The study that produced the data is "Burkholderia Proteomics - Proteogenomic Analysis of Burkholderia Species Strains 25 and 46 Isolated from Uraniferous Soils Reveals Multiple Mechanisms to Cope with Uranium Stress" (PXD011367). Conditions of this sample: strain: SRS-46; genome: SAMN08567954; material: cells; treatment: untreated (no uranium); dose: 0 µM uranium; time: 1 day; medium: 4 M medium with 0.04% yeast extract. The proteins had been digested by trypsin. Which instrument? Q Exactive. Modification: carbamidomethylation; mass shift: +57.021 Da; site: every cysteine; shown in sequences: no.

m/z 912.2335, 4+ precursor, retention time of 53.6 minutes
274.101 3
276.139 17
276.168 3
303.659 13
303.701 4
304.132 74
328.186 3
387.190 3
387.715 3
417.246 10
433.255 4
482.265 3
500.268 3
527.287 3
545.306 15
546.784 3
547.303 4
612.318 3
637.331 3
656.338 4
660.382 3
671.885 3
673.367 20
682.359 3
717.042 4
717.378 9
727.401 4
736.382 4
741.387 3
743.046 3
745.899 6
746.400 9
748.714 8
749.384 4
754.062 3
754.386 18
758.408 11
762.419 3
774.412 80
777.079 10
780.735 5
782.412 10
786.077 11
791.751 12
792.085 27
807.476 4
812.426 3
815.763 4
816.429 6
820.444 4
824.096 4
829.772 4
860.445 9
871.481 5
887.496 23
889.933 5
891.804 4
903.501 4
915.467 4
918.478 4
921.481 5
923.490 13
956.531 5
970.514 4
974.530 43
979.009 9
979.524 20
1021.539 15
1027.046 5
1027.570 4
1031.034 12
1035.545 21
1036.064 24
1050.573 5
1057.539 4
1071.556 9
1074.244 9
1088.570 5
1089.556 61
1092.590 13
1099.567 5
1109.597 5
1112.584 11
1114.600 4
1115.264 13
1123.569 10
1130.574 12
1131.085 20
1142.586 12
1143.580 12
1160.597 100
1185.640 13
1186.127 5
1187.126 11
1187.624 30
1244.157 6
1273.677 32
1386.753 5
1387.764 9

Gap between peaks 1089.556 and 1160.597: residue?
The gap amounts to 71.041; the matching residue is alanine (A) at residue mass 71.037.

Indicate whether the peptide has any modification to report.
Yep: oxidation on M1.

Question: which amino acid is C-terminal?
R (arginine).

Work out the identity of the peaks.
417.246  y3 +LER
545.306  y4 +Q
673.367  y5 +Q
774.412  y6 +T
387.715  y6++
887.496  y7 +I
974.530  y8 +S
1089.556  y9 +D
1160.597  y10 +A
1273.677  y11 +I
637.331  y11++
1386.753  y12 +L
304.132  b3 +M[+15.9949]GV
736.382  b7
482.265  b9++ +NI
546.784  b10++ +E
745.899  b13++ +EIR
1031.034  b18++
1130.574  b20++ +AQ
754.062  b20+++
1187.126  b21++ +L
791.751  b21+++
527.287  y4-H2O
656.338  y5-NH3
328.186  y5-H2O++
956.531  y8-H2O
1071.556  y9-H2O
1142.586  y10-H2O
1143.580  y10-NH3
749.384  y13-NH3++
1057.539  b19-H2O++
276.139  a3
387.190  internal IADS
433.255  internal VPVH
547.303  internal PVHVN
660.382  internal PVHVNI
746.400  b13++ M+1
792.085  b21+++ M+1
1131.085  b20++ M+1

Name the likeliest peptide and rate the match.
M[+15.9949]GVPVHVNIEEIRKPETDAQLIADSITQQLER
Posterior probability: 99%
Runners-up: none

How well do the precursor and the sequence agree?
Theoretical m/z = 912.2281, thus error = +5.9 ppm.

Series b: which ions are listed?
b3, b7, b9, b10, b13, b18, b20 and b21.

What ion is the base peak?
That's y10 at m/z 1160.597, in other words the last 10 residues (ADSITQQLER), charge 1+.

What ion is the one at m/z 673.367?
It is y5 at m/z 673.367: the last 5 residues (QQLER), charge 1+.